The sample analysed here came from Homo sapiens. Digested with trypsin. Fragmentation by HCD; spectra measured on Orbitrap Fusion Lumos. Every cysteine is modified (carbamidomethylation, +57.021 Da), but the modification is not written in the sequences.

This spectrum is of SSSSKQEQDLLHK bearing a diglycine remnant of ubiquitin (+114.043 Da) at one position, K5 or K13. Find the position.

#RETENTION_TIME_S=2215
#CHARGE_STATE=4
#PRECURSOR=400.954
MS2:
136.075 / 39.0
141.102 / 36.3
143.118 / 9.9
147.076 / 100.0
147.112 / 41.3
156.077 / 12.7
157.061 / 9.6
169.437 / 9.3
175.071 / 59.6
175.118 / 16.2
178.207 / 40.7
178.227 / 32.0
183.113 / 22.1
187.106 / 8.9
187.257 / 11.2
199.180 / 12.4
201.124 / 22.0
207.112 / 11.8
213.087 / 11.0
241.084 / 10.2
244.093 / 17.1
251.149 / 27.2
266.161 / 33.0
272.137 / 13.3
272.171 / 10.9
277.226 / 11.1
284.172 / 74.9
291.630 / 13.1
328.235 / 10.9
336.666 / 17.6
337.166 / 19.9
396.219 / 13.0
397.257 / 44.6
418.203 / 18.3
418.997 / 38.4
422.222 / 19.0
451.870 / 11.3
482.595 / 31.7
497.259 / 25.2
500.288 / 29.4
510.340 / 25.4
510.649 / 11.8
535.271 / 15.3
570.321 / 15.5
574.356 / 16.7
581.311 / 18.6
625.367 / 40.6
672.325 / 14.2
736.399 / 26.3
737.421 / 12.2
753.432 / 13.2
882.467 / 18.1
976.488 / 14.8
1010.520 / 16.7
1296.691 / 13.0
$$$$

y1 at 147.112, y2 at 284.172 and y3 at 397.257: consistent with K5, not with K13. Site = K5; peptide = SSSSK[GG]QEQDLLHK.

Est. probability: 99%
Interpreted peaks: a2 = 147.076 | y1 = 147.112 | b2-H2O = 157.061 | b2 = 175.071 | b3-H2O = 244.093 | internal-LH = 251.149 | y2-H2O = 266.161 | y2 = 284.172 | y3 = 397.257 | y4 = 510.340 | y5 = 625.367 | y6-NH3 = 736.399 | y6 = 753.432 | y7 = 882.467 | y8 = 1010.520